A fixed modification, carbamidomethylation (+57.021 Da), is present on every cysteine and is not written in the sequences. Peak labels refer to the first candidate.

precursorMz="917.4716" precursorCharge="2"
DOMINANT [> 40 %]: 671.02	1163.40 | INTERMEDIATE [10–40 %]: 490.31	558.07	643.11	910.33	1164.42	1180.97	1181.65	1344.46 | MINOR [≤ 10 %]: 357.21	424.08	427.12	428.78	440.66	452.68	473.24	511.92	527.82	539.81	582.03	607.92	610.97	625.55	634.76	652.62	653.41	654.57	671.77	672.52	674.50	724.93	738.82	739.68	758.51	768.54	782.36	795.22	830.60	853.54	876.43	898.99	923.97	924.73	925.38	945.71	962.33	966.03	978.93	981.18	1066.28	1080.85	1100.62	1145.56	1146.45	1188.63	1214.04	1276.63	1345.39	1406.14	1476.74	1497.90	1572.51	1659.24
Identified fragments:
490.31  y4
782.36  y6
910.33  y8
1066.28  y10
1163.40  y11
1276.63  y12
1476.74  y14
738.82  y14++
558.07  b5
671.02  b6
768.54  b7
1181.65  b12
1344.46  b13
473.24  y4-NH3
1145.56  y11-H2O
643.11  a6
1164.42  y11 isotope
1345.39  b13 isotope
Match: MLIAELPGVGAEYPMSR (very high)
Modifications: none
Formula: C81H132N20O24S2
Calculated monoisotopic mass: 1832.9165 Da
Intensity explained: 60%
Source protein: Aldehyde-alcohol dehydrogenase (C8U37_1337, A0A2T5I843)
Position in protein: 332-348
Precursor neutral mass: 1832.929 Da

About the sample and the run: Sample species: Trichococcus patagoniensis. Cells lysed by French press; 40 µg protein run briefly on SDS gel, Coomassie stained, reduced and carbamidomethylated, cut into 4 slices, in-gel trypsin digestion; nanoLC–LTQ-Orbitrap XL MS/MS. Sample conditions: strain: DSM 18806T; material: cells; treatment: growth at 30 °C; extract: French press lysate, in-gel tryptic digest; fraction: gel slice c. Proteins were subjected to digestion with trypsin. Peptides were fragmented with CID. The fragment scans are low resolution (about ±0.5 m/z).